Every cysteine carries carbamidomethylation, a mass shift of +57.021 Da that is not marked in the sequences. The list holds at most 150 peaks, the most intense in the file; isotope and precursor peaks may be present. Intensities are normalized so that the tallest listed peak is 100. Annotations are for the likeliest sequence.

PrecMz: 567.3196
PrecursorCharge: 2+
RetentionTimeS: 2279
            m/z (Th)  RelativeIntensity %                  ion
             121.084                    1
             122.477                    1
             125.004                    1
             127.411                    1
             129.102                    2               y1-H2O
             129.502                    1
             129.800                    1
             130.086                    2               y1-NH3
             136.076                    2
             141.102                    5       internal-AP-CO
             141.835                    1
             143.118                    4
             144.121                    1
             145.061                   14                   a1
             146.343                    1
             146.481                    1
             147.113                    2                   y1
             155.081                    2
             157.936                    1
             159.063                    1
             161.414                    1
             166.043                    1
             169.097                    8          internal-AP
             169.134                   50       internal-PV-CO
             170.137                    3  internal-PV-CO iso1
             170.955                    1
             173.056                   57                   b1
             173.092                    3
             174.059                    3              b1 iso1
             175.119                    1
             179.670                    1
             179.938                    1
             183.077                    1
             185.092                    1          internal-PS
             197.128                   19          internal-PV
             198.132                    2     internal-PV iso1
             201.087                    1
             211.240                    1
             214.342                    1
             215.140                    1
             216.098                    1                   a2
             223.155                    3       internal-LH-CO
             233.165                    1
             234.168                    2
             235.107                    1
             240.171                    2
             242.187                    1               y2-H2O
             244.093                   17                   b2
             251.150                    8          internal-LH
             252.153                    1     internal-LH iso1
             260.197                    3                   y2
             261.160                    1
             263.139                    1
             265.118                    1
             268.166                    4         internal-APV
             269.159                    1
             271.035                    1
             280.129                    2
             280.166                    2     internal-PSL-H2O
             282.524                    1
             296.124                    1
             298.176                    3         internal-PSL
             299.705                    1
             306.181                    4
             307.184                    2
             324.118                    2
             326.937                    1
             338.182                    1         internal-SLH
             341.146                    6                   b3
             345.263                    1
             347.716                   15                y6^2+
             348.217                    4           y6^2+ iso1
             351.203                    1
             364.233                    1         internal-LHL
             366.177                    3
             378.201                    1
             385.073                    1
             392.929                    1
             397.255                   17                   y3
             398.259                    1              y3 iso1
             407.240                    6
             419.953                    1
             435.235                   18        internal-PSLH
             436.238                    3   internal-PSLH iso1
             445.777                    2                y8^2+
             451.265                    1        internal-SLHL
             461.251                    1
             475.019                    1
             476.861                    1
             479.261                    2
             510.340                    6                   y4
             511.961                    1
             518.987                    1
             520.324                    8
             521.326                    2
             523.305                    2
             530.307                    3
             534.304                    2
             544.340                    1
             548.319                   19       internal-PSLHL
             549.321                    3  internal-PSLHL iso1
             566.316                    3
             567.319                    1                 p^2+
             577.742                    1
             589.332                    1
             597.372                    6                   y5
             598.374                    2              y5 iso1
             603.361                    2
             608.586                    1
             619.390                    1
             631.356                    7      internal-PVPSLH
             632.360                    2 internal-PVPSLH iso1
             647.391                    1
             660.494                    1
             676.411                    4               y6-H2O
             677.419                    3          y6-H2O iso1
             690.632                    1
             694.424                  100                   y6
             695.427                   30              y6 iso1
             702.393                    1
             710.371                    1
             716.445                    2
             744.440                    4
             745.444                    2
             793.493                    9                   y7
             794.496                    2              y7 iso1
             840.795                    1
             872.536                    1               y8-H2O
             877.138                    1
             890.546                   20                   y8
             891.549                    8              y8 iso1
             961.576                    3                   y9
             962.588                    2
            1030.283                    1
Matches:
* (+43.01)-EAPVPSLHLK (confidence 99%)
PTMs: carbamylation on the N-terminus | Formula: C51H84N14O15 | Theoretical neutral mass: 1132.6241 Da | Cleavages seen: 9 of 9 | Source protein: Adipose-secreted signaling protein (ADISSP, Q9GZN8) | Protein positions: 82-91 | Taxon: Homo sapiens | Precursor neutral mass: 1132.625 Da

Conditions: The sample analysed here came from Homo sapiens. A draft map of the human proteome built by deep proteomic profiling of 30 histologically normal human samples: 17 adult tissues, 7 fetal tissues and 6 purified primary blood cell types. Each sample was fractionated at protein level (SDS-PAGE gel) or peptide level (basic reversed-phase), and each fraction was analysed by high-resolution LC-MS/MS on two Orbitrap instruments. Conditions of this sample: clinical group: histologically normal; time: adult; material: monocytes; extract: basic reversed-phase peptide fractionation; method: basic reversed-phase fractionation, LTQ Orbitrap Elite; fraction: 10. The digest was prepared with trypsin. For these spectra the fragmentation method was HCD.